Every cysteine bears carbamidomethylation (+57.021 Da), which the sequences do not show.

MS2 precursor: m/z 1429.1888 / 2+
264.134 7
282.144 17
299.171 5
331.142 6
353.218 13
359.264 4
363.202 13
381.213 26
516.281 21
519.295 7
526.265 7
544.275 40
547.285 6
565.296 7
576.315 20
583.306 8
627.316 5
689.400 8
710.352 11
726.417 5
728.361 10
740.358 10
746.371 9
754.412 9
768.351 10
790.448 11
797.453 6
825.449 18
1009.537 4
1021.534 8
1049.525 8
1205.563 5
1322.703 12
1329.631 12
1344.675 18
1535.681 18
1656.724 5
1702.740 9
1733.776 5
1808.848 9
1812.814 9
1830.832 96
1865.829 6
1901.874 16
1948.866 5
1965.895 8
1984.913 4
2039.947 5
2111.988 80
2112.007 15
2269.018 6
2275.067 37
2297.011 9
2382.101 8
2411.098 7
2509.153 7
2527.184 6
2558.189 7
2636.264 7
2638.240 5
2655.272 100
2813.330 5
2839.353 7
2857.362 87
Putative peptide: TTPPSVYPLAPGCGDTTGSSVTLGCLVK with a sodium ion in place of a proton (+21.982 Da); the site is not settled (prob. 40%); something else (prob. 60%)
Precursor neutral mass: 2856.363 Da
Fragment ions:
  359.264 y3
  519.295 y4
  576.315 y5
  689.400 y6
  790.448 y7
  1322.703 y13
  1733.776 y17
  1830.832 y18
  1901.874 y19
  2112.007 y21
  2275.067 y22
  2655.272 y26
  583.306 b6
  746.371 b7
  1535.681 b15
  1812.814 y18-H2O
  2638.240 y26-NH3
  282.144 b3-H2O
  565.296 b6-H2O
  728.361 b7-H2O
  1009.537 b10-H2O
  2857.362 precursor
  331.142 internal LGC
  381.213 internal PPSV
  544.275 internal PPSVY

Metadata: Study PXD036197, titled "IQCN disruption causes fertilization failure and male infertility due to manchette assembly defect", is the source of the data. The sample under study is from Mus musculus. The sample: strain: C57BL/6J; material: testis; time: 8 weeks of age; extract: calmodulin immunoprecipitation eluate. The peptides come from proteins digested with trypsin. What were the spectra measured on? Q Exactive HF. Fragment m/z values are singly charged equivalents where a charge could be assigned, and as recorded otherwise.